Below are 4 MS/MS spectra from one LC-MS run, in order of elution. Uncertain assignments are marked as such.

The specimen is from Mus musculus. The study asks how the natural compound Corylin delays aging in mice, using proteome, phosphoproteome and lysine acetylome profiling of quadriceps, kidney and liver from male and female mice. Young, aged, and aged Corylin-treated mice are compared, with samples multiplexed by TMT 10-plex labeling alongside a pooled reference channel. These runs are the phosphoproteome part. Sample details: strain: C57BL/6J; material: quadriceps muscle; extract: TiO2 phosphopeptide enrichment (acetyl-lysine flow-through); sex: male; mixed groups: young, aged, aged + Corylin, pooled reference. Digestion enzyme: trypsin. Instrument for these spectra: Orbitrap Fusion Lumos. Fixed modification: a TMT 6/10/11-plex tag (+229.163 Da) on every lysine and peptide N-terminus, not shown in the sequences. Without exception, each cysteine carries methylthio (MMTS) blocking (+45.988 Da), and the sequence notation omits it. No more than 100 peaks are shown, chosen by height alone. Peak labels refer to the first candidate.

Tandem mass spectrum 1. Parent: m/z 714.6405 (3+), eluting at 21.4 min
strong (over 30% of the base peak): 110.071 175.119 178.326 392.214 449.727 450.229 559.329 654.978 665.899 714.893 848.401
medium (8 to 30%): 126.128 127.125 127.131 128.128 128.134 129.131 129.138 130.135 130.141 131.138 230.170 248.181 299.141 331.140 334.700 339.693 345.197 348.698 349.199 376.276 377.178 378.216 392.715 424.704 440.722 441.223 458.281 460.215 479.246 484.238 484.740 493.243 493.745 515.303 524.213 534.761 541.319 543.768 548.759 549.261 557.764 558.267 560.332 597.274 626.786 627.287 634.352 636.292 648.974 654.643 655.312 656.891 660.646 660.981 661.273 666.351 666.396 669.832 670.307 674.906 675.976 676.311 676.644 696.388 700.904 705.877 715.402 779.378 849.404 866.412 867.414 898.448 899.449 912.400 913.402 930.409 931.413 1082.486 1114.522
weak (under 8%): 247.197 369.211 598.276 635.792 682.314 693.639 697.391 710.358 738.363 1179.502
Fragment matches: y1+ +R (175.119) | y3+ +SD (377.178) | y4+ +M(ox) (524.213) | y5+ +H (661.273) | y5++ (331.140) | b1+ +D (345.197) | b2+ +L (458.281) | b3+ +T (559.329) | b4+ +H (696.388) | b4++ (348.698) | b5++ +S (392.214) | b6+ +D (898.448) | b6++ (449.727) | b7++ +S (493.243) | b8+ +E (1114.522) | b8++ (557.764) | y4-CH4SO+ (460.215) | y5-CH4SO+ (597.274) | y5-CH4SO++ (299.141) | y6-CH4SO+ (710.358) | y8-H3PO4+ (930.409) | b3-H2O+ (541.319) | b4-H2O++ (339.693) | b6-H2O++ (440.722) | b7-H2O++ (484.238) | b8-H2O++ (548.759) | b10-H3PO4++ (635.792) | immonium H (110.071) | cleaved tag (230.170) | reporter (126.128) | reporter (127.125) | reporter (127.131) | reporter (128.128) | reporter (128.134) | reporter (129.131) | reporter (129.138) | reporter (130.135) | reporter (130.141) | reporter (131.138) | b4++ isotope (349.199) | b5++ isotope (392.715) | b6-H2O++ isotope (441.223) | b6++ isotope (450.229) | b7-H2O++ isotope (484.740) | b7++ isotope (493.745) | b8-H2O++ isotope (549.261) | b8++ isotope (558.267) | b3+ isotope (560.332) | y5-CH4SO+ isotope (598.276) | b10-H3PO4++ isotope (636.292) | b4+ isotope (697.391) | b6+ isotope (899.449) | y8-H3PO4+ isotope (931.413)
Proposed peptide: DLTHSDSESS(ph)LHM(ox)SDR [50%] or DLTHSDSES(ph)SLHM(ox)SDR [45%]
Organism: Mus musculus

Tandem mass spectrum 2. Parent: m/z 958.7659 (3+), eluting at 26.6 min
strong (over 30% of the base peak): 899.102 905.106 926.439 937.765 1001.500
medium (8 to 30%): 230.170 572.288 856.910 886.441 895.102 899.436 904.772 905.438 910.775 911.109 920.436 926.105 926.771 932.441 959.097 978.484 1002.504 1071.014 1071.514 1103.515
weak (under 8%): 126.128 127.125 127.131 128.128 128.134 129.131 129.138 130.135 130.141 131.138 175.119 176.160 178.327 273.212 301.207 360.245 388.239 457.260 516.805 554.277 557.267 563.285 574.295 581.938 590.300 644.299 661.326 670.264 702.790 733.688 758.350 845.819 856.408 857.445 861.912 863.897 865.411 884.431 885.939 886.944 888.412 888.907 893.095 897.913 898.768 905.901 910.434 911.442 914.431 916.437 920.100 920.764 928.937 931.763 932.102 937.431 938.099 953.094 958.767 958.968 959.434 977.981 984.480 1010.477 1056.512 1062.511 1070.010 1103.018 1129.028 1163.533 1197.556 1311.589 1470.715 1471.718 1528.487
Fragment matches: y1+ +R (175.119) | y5+ (574.295) | y6+ +S (661.326) | y8+ +PV (857.445) | y10+ +GS (1001.500) | y15+ (1470.715) | y22++ (1103.018) | b1+ +A (301.207) | b2+ +S (388.239) | b4+ +S(ph)D (670.264) | b11++ (702.790) | y5-NH3+ (557.267) | y6-NH3+ (644.299) | y10-NH3+ (984.480) | y22-CH4SO++ (1071.014) | b3-H3PO4+ (457.260) | b4-H3PO4+ (572.288) | b6-H3PO4+ (758.350) | b16-H3PO4++ (888.412) | a1+ (273.212) | a2+ (360.245) | precursor-H3PO4+++ (926.105) | precursor-CH4SO+++ (937.431) | precursor-NH3+++ (953.094) | precursor+++ (958.767) | cleaved tag (230.170) | reporter (126.128) | reporter (127.125) | reporter (127.131) | reporter (128.128) | reporter (128.134) | reporter (129.131) | reporter (129.138) | reporter (130.135) | reporter (130.141) | reporter (131.138) | b16-H3PO4++ isotope (888.907) | y10+ isotope (1002.504) | y22-CH4SO++ isotope (1071.514) | y22++ isotope (1103.515) | y15+ isotope (1471.718)
Proposed peptide: ASS(ph)DGEGTM(ox)SRPASVDGSPVSPSTNR [85%]
Calculated monoisotopic mass: 2873.2702 Da
Organism: Mus musculus
Order not fixed by the main ion series: S3-D4, G5-R11, P12-D16, G17-S18, P19-V20, P22-N25

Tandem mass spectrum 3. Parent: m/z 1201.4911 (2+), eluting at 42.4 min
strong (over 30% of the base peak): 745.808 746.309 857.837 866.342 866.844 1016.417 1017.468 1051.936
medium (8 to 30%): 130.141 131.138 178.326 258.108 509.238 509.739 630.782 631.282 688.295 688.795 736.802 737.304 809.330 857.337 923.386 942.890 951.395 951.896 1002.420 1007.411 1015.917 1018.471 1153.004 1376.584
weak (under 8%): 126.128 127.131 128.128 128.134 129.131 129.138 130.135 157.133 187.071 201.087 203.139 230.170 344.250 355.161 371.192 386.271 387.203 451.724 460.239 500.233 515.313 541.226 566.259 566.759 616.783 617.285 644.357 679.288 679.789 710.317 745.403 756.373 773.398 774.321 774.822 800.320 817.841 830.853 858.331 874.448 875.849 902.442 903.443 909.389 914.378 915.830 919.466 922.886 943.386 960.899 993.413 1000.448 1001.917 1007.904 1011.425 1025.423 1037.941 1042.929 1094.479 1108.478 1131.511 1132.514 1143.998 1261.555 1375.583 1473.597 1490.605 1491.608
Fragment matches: y2+ +LA (203.139) | y5+ +GEA (460.239) | b1+ +R (386.271) | b2+ +E (515.313) | b3+ +E (644.357) | b4+ +E (773.398) | b5+ +E (902.442) | b6+ +D (1017.468) | b7+ +N (1131.511) | b9+ +ED (1375.583) | b9++ (688.295) | b10+ +D (1490.605) | b10++ (745.808) | b11++ +G (774.321) | b4-NH3+ (756.373) | b6-NH3+ (1000.448) | b9-H2O++ (679.288) | b10-H2O++ (736.802) | b13-H3PO4++ (866.342) | b14-H3PO4++ (922.886) | b15-H3PO4++ (951.395) | b16-H3PO4++ (1015.917) | a4+ (745.403) | a5+ (874.448) | int GEA (258.108) | int LGEA (371.192) | cleaved tag (230.170) | reporter (126.128) | reporter (127.131) | reporter (128.128) | reporter (128.134) | reporter (129.131) | reporter (129.138) | reporter (130.135) | reporter (130.141) | reporter (131.138) | b9-H2O++ isotope (679.789) | b9++ isotope (688.795) | b10-H2O++ isotope (737.304) | b10++ isotope (746.309) | b11++ isotope (774.822) | b5+ isotope (903.443) | b6+ isotope (1018.471) | b7+ isotope (1132.514) | b10+ isotope (1491.608)
Proposed peptide: REEEEDNEDDGS(ph)DLGEALA [99%]
Calculated monoisotopic mass: 2400.9645 Da
Organism: Mus musculus
Order not fixed by the main ion series: E8-D9, S12-L14, G15-A17, L18-A19

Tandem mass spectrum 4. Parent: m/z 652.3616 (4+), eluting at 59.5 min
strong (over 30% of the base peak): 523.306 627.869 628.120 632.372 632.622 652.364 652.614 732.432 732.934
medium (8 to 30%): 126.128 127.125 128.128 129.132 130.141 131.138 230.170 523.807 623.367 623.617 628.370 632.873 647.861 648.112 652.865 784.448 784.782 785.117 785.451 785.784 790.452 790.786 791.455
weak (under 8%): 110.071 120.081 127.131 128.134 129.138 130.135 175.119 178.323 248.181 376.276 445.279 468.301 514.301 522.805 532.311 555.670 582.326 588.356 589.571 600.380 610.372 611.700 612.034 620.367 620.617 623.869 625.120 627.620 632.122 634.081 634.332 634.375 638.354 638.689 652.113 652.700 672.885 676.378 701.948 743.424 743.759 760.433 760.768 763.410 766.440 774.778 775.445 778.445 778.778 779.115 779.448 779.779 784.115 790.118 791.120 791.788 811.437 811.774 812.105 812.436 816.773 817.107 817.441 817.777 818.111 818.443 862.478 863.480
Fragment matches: y1+ +R (175.119) | y6+ (676.378) | y7+ +S (763.410) | y8+ +V (862.478) | y9++ +K (610.372) | y11++ +PF (732.432) | b5++ (445.279) | b10+++ (582.326) | b17+++ (811.437) | b7-H3PO4++ (523.306) | precursor-H3PO4++++ (627.869) | precursor-H2O++++ (647.861) | precursor-NH3++++ (648.112) | precursor++++ (652.364) | immonium F (120.081) | cleaved tag (230.170) | reporter (126.128) | reporter (127.125) | reporter (127.131) | reporter (128.128) | reporter (128.134) | reporter (129.132) | reporter (129.138) | reporter (130.135) | reporter (130.141) | reporter (131.138) | b7-H3PO4++ isotope (523.807) | precursor-H3PO4++++ isotope (628.120) | precursor-H3PO4++++ 2nd isotope (628.370) | precursor++++ isotope (652.614) | precursor++++ 2nd isotope (652.865) | y11++ isotope (732.934) | b17+++ isotope (811.774) | b17+++ 2nd isotope (812.105) | b17+++ 3rd isotope (812.436) | y8+ isotope (863.480)
Proposed peptide: ASSGKSS(ph)PFKVSPLSFGR [95%]
Calculated monoisotopic mass: 2605.4238 Da
Organism: Mus musculus
Order not fixed by the main ion series: A1-K5, S6-S7, P8-F9, P13-G17